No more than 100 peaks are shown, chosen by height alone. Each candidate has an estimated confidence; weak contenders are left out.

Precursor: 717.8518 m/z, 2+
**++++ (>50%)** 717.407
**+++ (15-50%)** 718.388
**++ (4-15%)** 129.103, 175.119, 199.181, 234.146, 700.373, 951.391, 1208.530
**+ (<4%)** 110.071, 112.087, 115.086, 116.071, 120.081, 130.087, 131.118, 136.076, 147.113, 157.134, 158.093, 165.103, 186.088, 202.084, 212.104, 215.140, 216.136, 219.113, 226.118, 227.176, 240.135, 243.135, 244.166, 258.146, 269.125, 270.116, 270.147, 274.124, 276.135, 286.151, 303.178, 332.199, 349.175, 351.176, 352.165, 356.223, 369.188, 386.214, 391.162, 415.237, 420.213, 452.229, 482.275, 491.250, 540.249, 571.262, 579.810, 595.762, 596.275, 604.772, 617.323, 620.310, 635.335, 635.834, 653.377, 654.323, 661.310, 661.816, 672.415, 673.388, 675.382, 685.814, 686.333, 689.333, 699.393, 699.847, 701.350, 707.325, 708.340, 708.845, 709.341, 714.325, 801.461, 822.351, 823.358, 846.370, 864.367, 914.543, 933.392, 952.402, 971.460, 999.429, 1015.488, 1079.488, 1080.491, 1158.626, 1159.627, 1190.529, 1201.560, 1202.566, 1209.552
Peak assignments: y1 (147.113) | y2 (234.146) | y3 (349.175) | y4 (420.213) | y5 (491.250) | y7 (707.325) | y8 (822.351) | y9 (951.391) | y10 (1079.488) | y10^2 (540.249) | y11 (1208.530) | y11^2 (604.772) | y12^2 (661.310) | b2 (227.176) | b3 (356.223) | b9 (1015.488) | b11 (1201.560) | y1-18 (129.103) | y1-17 (130.087) | y2-18 (216.136) | y9-18 (933.392) | y11-18 (1190.529) | y11-18^2 (595.762) | a2 (199.181) | parent-18^2 (708.845) | y12^2 13C (661.816) | parent-18^2 13C (709.341) | y8 13C (823.358) | y9 13C (952.402) | y10 13C (1080.491) | b11 13C (1202.566)
Best match: LLEKEDSEAADSK
Match confidence: near certain, 99%
Formula: C59H99N15O26
Bond coverage: 11 of 12
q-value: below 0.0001
From protein: Beta/gamma crystallin domain-containing protein 1 (CRYBG1, Q9Y4K1)
Residues: 812-824
Species: Homo sapiens
Precursor neutral mass: 1433.689 Da

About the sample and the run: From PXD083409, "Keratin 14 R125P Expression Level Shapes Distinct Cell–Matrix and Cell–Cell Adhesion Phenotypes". Species sampled: Homo sapiens. Peptides were produced with trypsin as the protease. Run on Q Exactive HF.